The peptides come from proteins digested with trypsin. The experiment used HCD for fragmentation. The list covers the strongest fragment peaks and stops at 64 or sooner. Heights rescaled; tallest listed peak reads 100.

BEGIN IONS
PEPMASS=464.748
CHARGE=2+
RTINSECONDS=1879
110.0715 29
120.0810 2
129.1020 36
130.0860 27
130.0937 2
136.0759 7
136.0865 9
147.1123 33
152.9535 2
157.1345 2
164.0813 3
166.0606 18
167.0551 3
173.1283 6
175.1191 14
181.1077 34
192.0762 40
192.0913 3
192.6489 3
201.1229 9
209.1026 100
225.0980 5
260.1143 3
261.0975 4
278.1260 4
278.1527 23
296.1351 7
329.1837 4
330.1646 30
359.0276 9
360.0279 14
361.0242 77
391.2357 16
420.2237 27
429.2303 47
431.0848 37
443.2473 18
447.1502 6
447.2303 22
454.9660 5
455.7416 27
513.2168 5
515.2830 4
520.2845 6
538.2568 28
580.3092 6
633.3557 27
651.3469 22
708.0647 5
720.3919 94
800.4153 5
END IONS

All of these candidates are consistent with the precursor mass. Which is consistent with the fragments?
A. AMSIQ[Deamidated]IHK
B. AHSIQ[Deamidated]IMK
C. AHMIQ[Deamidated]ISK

Option: B; peptide: AHSIQ[Deamidated]IMK. Matched b and y fragment ions: 2 for A, 11 for B and 4 for C.

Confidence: 0.99
Fragment annotation: 147.1123: y1 +K, 278.1527: y2 +M, 391.2357: y3 +I, 520.2845: y4 +Q[Deamidated], 633.3557: y5 +I, 720.3919: y6 +S, 429.2303: y7(2+) +H, 209.1026: b2 +AH, 296.1351: b3 +S, 538.2568: b5 +IQ[Deamidated], 651.3469: b6 +I, 129.1020: y1-18, 130.0860: y1-17, 420.2237: y7-18(2+), 278.1260: b3-18, 181.1077: a2, 455.7416: precursor-18(2+), 173.1283: int. SI-28, 201.1229: int. SI, 225.0980: int. HS, 330.1646: int. SIQ[Deamidated], 443.2473: int. SIQ[Deamidated]I, 110.0715: imm H